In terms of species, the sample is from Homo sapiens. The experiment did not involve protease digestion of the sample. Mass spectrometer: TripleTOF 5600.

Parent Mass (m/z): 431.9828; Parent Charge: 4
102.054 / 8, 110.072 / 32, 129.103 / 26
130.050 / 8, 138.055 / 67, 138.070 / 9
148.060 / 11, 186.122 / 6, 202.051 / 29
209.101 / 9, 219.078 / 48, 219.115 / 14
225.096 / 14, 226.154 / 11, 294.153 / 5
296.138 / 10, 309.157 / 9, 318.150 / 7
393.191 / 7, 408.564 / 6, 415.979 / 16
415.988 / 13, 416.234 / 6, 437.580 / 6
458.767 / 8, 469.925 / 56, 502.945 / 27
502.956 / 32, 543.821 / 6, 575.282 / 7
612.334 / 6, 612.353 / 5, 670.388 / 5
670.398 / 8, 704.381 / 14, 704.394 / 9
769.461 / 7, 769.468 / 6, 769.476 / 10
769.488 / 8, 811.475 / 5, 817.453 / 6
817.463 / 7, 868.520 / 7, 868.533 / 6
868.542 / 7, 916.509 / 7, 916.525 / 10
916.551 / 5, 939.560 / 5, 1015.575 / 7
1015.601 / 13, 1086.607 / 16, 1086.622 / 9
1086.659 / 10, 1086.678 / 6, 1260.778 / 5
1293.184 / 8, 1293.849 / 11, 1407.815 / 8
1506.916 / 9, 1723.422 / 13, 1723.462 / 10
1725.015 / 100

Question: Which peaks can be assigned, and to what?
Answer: 148.060 y1 +E | 817.453 y8 | 916.525 y9 +V | 458.767 y9^2 | 1015.601 y10 +V | 1086.622 y11 +A | 543.821 y11^2 | 612.353 y12^2 +H | 408.564 y12^3 | 437.580 y13^3 +S | 704.394 y14^2 +P | 469.925 y14^3 | 502.956 y15^3 +V | 219.078 b2 +AM[+15.9949] | 318.150 b3 +V | 130.050 y1-H2O | 415.988 p-CH4SO^4 | 296.138 int. SHA | 393.191 int. PSHA | 102.054 imm(E) | 110.072 imm(H)

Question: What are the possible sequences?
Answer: AM[+15.9949]VPSHAVVARTVGGKE
P(correct): 99%

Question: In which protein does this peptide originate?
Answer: Serotransferrin (TF, Q29443, Bos taurus), residues 267 to 283.